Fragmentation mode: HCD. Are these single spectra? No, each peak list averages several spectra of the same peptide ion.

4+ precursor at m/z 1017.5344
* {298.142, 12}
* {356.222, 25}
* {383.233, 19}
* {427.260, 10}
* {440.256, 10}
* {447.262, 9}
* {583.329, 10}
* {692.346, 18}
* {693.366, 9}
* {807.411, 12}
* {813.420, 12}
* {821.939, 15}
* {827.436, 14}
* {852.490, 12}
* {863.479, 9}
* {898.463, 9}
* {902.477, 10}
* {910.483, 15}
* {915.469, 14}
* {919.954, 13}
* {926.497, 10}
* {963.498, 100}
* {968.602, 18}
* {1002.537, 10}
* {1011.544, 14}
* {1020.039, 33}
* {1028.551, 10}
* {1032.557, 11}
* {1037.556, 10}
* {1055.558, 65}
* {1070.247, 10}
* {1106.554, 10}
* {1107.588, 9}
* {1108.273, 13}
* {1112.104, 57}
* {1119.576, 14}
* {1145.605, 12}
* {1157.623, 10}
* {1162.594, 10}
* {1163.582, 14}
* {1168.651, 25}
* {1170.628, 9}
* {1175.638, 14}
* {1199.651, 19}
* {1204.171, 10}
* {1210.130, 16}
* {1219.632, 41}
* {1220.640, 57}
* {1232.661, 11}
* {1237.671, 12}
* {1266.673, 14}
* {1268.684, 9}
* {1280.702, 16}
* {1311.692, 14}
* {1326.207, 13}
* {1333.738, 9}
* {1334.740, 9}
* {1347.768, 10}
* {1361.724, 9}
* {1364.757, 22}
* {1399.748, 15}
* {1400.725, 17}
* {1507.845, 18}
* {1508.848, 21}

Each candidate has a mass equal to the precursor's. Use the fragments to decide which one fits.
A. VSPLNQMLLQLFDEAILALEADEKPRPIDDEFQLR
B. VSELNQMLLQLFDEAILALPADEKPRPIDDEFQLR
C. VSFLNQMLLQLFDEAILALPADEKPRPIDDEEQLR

Best fit: B
b and y ions matched: 6 for A, 16 for B and 1 for C.

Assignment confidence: confident
Annotated peaks: 807.411 = y6 | 693.366 = y11++ | 821.939 = y13++ | 963.498 = y16++ | 1020.039 = y17++ | 1055.558 = y18++ | 1112.104 = y19++ | 1168.651 = y20++ | 1204.171 = y21++ | 1268.684 = y22++ | 1326.207 = y23++ | 1399.748 = y24++ | 1175.638 = y30+++ | 915.469 = b8 | 1028.551 = b9 | 1011.544 = b27+++ | 813.420 = y13-NH3++ | 298.142 = b3-H2O | 898.463 = b8-NH3 | 1507.845 = b27-H2O++ | 427.260 = internal EAIL